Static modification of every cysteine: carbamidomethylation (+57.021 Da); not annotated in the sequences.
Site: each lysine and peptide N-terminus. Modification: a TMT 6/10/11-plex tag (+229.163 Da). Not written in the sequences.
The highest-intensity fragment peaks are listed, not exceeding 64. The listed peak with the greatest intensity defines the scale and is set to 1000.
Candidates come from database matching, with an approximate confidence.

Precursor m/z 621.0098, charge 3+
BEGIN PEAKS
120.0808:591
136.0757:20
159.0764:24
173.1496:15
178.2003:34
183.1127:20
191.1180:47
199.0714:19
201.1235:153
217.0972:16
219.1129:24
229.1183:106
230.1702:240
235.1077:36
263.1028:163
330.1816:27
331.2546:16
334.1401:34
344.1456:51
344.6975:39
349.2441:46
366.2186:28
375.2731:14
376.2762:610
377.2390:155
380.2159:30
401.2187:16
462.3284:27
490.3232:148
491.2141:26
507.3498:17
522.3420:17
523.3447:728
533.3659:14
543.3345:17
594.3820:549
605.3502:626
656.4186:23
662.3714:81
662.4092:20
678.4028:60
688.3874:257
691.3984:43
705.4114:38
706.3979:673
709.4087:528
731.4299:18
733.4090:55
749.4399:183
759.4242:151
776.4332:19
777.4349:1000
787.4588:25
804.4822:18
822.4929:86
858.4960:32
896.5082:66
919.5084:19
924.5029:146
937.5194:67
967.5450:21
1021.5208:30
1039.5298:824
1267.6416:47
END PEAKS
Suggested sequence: FLDTAFDLDAFK (confidence 99%)
PTMs: only the fixed ones
Precursor mass error: +0.0 ppm
Explained intensity: 92%
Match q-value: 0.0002
Source protein: 2-oxoglutarate dehydrogenase complex component E1 (Ogdh, Q60597)
Observed mass: 1860.008 Da
Stretches of unproven order: none
Matched peaks:
| m/z | ion |
|---|---|
| 120.08 | imm F |
| 191.12 | internal-AF-CO |
| 201.12 | internal-LD-CO |
| 219.11 | internal-AF |
| 229.12 | internal-LD |
| 230.17 | tag ion |
| 235.11 | internal-FD-CO |
| 263.10 | internal-FD |
| 334.14 | internal-AFD |
| 344.15 | internal-DLD |
| 349.24 | a1 |
| 376.28 | y1 |
| 377.24 | b1 |
| 462.33 | a2 |
| 490.32 | b2 |
| 491.21 | internal-FDLD |
| 523.34 | y2 |
| 594.38 | y3 |
| 605.35 | b3 |
| 678.40 | a4 |
| 688.39 | b4-H2O |
| 691.40 | y4-H2O |
| 706.40 | b4 |
| 709.41 | y4 |
| 749.44 | a5 |
| 759.42 | b5-H2O |
| 777.43 | b5 |
| 804.48 | y5-H2O |
| 822.49 | y5 |
| 896.51 | a6 |
| 919.51 | y6-H2O |
| 924.50 | b6 |
| 937.52 | y6 |
| 1021.52 | b7-H2O |
| 1039.53 | b7 |
| 1267.64 | b9 |

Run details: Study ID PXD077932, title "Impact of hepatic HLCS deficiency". The sample was sourced from Mus musculus. The sample: run type: fraction series; material: liver; genotype: Hlcs floxed; time: 24 h fasted; tmt mix: eGFP-injected control and iCre-injected Hlcs liver knockout; fraction: 11. Protein cleavage by trypsin. Tandem mass spectra were obtained on Orbitrap Fusion Lumos by means of HCD fragmentation.